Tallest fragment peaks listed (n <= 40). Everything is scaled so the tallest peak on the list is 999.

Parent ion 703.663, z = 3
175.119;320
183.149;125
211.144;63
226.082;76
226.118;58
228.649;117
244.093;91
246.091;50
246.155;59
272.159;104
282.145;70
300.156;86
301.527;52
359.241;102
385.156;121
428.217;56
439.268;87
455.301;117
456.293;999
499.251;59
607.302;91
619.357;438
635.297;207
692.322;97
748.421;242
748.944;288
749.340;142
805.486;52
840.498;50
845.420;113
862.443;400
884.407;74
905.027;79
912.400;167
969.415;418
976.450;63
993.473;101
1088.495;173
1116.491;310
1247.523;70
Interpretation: C[Pyro-carbamidomethyl]LQLHGGYGFMNEYPIAR, moderate
Observed mass: 2107.967 Da
Ion assignments:
| m/z | ion |
|---|---|
| 175.119 | y1 |
| 183.149 | int PI-CO |
| 211.144 | int PI |
| 226.082 | int NE-H2O |
| 228.649 | y4++ |
| 244.093 | int NE |
| 246.091 | int MN |
| 246.155 | y2 |
| 359.241 | y3 |
| 385.156 | b3 |
| 439.268 | y4-NH3 |
| 456.293 | y4 |
| 607.302 | a5 |
| 619.357 | y5 |
| 635.297 | b5 |
| 692.322 | b6 |
| 749.340 | b7 |
| 845.420 | y7-NH3 |
| 862.443 | y7 |
| 884.407 | a8 |
| 912.400 | b8 |
| 969.415 | b9 |
| 976.450 | y8-NH3 |
| 993.473 | y8 |
| 1088.495 | a10 |
| 1116.491 | b10 |
| 1247.523 | b11 |

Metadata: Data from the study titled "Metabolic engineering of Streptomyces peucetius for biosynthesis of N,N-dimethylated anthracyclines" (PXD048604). The sample comes from Streptomyces peucetius subsp. caesius. The proteins had been digested by trypsin. Peptides were fragmented with HCD and the spectra were recorded on Q Exactive HF.